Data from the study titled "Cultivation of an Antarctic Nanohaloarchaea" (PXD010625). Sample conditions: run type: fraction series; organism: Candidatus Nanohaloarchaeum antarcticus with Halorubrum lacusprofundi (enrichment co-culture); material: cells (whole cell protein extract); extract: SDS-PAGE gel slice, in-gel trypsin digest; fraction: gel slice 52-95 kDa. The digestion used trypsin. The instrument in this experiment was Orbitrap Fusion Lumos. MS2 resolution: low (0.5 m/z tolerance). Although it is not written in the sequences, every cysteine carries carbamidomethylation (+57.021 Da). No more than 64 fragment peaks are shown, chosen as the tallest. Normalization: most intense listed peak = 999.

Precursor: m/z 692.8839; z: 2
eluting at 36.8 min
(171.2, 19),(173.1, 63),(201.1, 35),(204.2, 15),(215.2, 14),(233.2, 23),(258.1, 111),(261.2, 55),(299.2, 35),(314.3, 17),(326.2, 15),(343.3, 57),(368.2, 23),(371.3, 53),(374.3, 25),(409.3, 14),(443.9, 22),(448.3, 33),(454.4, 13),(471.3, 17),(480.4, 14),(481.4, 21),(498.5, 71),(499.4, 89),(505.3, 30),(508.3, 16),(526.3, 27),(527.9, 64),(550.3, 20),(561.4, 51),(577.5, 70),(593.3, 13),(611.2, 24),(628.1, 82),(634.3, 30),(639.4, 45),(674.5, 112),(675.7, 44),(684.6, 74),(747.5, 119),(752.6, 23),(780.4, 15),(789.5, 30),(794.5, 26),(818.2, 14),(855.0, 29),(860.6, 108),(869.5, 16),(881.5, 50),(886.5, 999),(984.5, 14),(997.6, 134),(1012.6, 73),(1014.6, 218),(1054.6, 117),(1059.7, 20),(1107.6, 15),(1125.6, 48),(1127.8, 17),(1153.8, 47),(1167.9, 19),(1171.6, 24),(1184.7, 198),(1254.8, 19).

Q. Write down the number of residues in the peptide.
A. The peptide has 12 residues.

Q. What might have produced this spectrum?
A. SIGLQPDILLCR
How sure: very high, 99%

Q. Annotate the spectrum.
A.
  448.3 y3
  561.4 y4
  674.5 y5
  789.5 y6
  886.5 y7
  443.9 y7^2
  1014.6 y8
  1184.7 y10
  201.1 b2
  258.1 b3
  371.3 b4
  499.4 b5
  997.6 y8-NH3
  481.4 b5-H2O
  173.1 a2
  343.3 a4

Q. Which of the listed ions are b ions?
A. b2, b3, b4 and b5.